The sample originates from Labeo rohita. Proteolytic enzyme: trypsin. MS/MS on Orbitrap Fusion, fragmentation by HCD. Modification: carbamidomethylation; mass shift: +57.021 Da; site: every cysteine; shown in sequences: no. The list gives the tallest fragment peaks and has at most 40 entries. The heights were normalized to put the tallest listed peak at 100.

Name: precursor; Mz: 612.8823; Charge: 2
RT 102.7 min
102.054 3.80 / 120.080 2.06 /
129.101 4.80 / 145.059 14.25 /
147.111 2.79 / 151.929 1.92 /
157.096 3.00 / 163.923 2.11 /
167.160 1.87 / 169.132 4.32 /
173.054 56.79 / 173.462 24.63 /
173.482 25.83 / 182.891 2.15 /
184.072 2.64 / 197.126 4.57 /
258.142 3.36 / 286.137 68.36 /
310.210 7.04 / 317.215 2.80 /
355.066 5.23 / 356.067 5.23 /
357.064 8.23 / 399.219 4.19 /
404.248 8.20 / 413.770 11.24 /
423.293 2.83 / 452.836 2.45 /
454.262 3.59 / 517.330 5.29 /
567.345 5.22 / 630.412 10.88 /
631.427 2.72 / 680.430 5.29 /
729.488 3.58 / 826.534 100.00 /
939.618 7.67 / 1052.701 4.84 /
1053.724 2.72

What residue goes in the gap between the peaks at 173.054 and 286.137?
The gap is 113.083, which matches leucine or isoleucine (L/I), residue mass 113.084.

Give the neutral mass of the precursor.
(m/z − 1.00728) × 2 = 1223.750 Da.

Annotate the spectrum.
147.111	y1 +K
317.215	y3 +GI
404.248	y4 +S
517.330	y5 +I
630.412	y6 +L
729.488	y7 +V
826.534	y8 +P
413.770	y8^2
939.618	y9 +L
1052.701	y10 +L
173.054	b1 +(carb)-E
286.137	b2 +L
399.219	b3 +L
129.101	y1-18
145.059	a1
258.142	a2
169.132	int PV-28
197.126	int PV
310.210	int LPV
423.293	int LLPV
567.345	int PVLISG
102.054	immonium E

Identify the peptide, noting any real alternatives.
(carb)-ELLPVLISGIK
Assignment confidence: 0.90

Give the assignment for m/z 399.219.
The ion b3 gives the peak at m/z 399.219; it corresponds to the first 3 residues (ELL), charge 1+.

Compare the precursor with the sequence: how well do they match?
m/z calculated: 612.8817. Resulting error: +0.9 ppm.

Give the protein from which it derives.
Vinculin (ROHU_031525, A0A498LMD3), residues 200 to 210; it is shared, with other genes numbering 1.

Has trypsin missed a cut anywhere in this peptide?
Zero.